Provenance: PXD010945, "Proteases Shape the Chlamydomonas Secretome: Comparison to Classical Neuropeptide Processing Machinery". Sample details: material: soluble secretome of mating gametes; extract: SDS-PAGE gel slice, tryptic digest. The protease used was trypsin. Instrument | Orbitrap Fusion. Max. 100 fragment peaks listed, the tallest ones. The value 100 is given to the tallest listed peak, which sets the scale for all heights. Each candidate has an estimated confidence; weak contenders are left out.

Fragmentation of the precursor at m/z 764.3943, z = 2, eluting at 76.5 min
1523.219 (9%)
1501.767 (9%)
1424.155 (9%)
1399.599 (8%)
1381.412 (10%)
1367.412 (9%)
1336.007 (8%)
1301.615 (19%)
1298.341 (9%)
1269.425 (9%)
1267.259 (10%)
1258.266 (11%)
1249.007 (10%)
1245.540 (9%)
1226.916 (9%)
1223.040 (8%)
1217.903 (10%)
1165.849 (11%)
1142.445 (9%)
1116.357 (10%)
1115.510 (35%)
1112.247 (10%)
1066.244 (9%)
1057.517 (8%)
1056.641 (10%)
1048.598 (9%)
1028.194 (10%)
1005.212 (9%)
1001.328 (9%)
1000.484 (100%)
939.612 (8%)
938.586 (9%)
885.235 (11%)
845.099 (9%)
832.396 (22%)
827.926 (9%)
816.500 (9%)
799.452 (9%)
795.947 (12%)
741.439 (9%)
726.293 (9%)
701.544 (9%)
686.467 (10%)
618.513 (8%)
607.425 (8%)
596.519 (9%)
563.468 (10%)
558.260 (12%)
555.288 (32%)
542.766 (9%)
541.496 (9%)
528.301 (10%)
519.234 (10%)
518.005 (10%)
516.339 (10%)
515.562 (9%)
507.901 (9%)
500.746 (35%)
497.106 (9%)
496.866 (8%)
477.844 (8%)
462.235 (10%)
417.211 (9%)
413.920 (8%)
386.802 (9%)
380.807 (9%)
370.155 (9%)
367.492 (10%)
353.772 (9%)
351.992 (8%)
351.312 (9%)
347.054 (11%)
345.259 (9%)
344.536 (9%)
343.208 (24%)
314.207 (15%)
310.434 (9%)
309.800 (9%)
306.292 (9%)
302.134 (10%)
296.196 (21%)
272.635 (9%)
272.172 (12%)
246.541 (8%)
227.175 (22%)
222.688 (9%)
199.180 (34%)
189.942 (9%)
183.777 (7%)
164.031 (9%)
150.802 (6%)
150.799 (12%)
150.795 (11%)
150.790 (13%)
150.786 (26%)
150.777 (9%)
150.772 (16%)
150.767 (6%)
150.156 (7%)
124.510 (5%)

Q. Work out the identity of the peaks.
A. y2 = 272.172; y3 = 343.208; y5 = 555.288; y7 = 832.396; y9 = 1000.484; y9++ = 500.746; y10 = 1115.510; y10++ = 558.260; y12 = 1301.615; b2 = 227.175; b3 = 314.207; b5 = 528.301; b3-H2O = 296.196; a2 = 199.180; int(SVD) = 302.134

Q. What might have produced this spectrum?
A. LLSVDPANYPDAPR
Match confidence: very strong

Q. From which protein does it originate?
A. 5-oxoprolinase (CHLRE_07g325748v5, A0A2K3DJF9), residues 35 to 48.

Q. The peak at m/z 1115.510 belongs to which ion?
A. Peak m/z 1115.510 -> y10: the last 10 residues (DPANYPDAPR), charge 1+.